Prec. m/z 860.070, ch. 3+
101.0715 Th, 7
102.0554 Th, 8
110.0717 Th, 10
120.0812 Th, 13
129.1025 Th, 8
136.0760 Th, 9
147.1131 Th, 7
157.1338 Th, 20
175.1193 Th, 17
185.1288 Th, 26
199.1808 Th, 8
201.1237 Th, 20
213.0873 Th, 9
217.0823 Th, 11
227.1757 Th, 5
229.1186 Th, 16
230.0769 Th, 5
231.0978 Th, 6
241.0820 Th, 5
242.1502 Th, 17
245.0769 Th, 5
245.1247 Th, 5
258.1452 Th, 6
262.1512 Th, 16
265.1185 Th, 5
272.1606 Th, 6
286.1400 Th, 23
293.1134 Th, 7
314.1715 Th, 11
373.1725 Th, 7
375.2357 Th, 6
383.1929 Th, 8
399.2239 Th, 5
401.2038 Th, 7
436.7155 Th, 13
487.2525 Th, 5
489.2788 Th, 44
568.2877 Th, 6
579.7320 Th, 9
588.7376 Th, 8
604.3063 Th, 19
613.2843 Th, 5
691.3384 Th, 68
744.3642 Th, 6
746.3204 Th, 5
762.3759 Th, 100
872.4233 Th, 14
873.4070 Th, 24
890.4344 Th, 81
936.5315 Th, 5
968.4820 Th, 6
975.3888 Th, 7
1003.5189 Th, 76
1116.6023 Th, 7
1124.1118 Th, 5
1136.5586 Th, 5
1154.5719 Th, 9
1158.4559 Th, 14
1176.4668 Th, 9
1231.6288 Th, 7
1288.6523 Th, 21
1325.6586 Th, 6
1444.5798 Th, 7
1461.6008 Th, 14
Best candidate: LASETEDNDNSLGDILQASDNLSR isolated at M+1 [good, 90%]
Molecular formula: C103H169N31O46 | Explained intensity: 85% | Backbone bonds with an ion: 18 of 23 | Protein: ADP-ribosylation factor-binding protein GGA3 (GGA3, Q9NZ52) | Residues the ladder does not order: L1-A2, T5-D7, N8-D9, N10-S11
Labelled peaks:
175.1193  y1
262.1512  y2
375.2357  y3
489.2788  y4
604.3063  y5
691.3384  y6
762.3759  y7
890.4344  y8
1003.5189  y9
1116.6023  y10
1231.6288  y11
1288.6523  y12
185.1288  b2
272.1606  b3
401.2038  b4
746.3204  b7
975.3888  b9
1176.4668  b11
1461.6008  b14
245.1247  y2-NH3
744.3642  y7-H2O
872.4233  y8-H2O
873.4070  y8-NH3
436.7155  y8-H2O 2+
383.1929  b4-H2O
613.2843  b6-H2O
1158.4559  b11-H2O
1444.5798  b14-NH3
157.1338  a2
199.1808  internal-IL-CO
201.1237  internal-SL
213.0873  internal-ET-H2O
217.0823  internal-SE
227.1757  internal-IL
229.1186  internal-DI
230.0769  internal-DN
231.0978  internal-ET
242.1502  internal-LQ
245.0769  internal-ED
258.1452  internal-SLG
286.1400  internal-LGD
373.1725  internal-SLGD
399.2239  internal-LGDI
101.0715  imm Q
102.0554  imm E

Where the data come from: The sample comes from Homo sapiens. Enzyme: trypsin. Fragmentation = HCD.